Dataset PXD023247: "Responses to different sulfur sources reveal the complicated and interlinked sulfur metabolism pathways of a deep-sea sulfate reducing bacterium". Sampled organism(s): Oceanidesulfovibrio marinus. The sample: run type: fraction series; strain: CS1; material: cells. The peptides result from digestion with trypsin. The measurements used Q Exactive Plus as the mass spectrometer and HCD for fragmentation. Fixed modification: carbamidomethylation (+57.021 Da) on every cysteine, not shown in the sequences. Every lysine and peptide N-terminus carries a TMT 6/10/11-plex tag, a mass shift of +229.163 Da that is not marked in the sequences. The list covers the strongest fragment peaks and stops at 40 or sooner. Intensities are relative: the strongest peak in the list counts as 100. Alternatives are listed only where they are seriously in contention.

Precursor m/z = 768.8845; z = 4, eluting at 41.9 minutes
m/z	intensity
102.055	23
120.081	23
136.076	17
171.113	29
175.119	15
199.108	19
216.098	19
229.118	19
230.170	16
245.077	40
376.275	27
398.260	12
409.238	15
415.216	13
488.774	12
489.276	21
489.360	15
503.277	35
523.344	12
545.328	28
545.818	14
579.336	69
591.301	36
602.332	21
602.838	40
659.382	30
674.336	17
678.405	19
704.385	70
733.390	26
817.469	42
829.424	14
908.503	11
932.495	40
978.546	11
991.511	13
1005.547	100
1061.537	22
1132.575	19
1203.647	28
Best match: TMELLDEANTSTYGNPTPTEVPLGHR 90%
Monoisotopic mass: 3071.5073 Da; Bond coverage: 12 of 25; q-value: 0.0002; Observed mass: 3071.509 Da; Residues the ladder does not order: T1-E3, N9-N15, P16-T17, T19-E20, P22-H25
Fragment matches: 102.06: immonium E; 136.08: immonium Y; 171.11: LG internal; 175.12: y1; 199.11: PT internal; 216.10: NT internal; 229.12: LD internal; 230.17: whole tag; 245.08: DE internal; 503.28: y9++; 579.34: y5; 591.30: b3; 602.33: y11++; 678.41: y6; 704.39: b4; 817.47: b5; 908.50: y8; 932.50: b6; 1005.55: y9; 1061.54: b7; 1132.58: b8; 1203.65: y11